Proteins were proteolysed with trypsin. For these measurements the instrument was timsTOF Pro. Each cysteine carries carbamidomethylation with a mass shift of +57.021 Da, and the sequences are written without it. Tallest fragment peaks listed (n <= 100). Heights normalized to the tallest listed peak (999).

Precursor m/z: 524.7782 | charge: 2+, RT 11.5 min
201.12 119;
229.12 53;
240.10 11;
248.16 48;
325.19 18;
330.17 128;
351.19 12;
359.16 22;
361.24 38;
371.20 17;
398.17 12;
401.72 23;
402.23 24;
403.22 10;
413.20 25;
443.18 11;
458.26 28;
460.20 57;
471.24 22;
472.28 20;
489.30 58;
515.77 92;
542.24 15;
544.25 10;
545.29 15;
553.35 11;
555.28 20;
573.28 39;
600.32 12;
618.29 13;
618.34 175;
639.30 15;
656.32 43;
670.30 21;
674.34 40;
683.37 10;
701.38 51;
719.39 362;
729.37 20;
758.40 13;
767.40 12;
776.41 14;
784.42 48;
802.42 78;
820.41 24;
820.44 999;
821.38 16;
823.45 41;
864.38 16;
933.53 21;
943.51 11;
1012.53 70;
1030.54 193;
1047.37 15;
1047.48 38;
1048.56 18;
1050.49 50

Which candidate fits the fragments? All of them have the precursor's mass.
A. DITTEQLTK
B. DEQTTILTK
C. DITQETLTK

It is A, DITTEQLTK.

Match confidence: almost certain
Annotated peaks: y2 (248.16); y3 (361.24); y4 (489.30); y5 (618.34); y6 (719.39); y7 (820.44); y8 (933.53); b2 (229.12); b3 (330.17); y4-NH3 (472.28); y6-H2O (701.38); y6-H2O 2+ (351.19); y7-H2O (802.42); y7-H2O 2+ (401.72); y8-H2O 2+ (458.26); b4-H2O (413.20); b6-H2O (670.30); a2 (201.12); precursor-H2O 2+ (515.77); precursor (1048.56); int TEQ (359.16); int TTEQ (460.20)